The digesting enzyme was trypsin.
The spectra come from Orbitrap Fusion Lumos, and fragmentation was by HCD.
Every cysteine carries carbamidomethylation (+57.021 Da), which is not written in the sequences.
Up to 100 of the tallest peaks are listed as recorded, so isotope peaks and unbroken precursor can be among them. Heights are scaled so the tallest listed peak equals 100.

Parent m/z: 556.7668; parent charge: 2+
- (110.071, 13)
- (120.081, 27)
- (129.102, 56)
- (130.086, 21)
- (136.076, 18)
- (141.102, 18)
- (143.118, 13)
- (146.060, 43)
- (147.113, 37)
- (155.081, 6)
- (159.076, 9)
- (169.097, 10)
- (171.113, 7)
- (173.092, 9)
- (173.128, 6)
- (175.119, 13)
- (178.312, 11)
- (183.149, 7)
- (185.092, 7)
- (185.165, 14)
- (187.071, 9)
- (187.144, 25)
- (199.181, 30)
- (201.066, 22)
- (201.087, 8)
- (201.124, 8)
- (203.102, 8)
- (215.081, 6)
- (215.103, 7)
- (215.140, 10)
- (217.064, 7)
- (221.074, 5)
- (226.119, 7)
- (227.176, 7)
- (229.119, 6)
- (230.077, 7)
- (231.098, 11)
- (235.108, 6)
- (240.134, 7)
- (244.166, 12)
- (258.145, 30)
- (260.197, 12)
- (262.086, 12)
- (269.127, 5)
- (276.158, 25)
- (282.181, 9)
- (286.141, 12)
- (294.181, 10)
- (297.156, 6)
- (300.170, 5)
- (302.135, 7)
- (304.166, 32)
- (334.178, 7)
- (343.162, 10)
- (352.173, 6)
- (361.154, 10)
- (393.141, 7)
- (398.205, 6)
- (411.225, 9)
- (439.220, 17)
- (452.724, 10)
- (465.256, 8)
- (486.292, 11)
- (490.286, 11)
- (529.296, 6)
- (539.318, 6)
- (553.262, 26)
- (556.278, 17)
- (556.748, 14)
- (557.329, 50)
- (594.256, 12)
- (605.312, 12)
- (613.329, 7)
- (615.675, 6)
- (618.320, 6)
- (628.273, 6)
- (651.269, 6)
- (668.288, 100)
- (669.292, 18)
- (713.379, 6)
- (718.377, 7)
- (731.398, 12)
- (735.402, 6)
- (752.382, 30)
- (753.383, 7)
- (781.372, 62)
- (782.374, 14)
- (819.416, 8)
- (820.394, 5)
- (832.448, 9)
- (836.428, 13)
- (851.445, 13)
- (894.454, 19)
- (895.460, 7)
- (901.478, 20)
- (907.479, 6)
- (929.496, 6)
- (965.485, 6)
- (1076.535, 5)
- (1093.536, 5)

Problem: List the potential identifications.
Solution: M[Oxidation]NVFDTELK [firm, 99%]

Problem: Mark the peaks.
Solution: y1 at 147.113, y2 at 260.197, y4 at 490.286, y5 at 605.312, y6 at 752.382, y7 at 851.445, y8 at 965.485, b2 at 262.086, b3 at 361.154, y1-H2O at 129.102, y1-NH3 at 130.086, b3-CH4SO at 297.156, immonium F at 120.081, y6 13C at 753.383

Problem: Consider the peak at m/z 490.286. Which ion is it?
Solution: m/z 490.286 is labelled y4, which refers to the last 4 residues (TELK), charge 1+.

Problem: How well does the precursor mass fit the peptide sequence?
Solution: The error is -2.6 ppm, given a calculated m/z of 556.7683.

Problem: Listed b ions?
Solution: b2 and b3.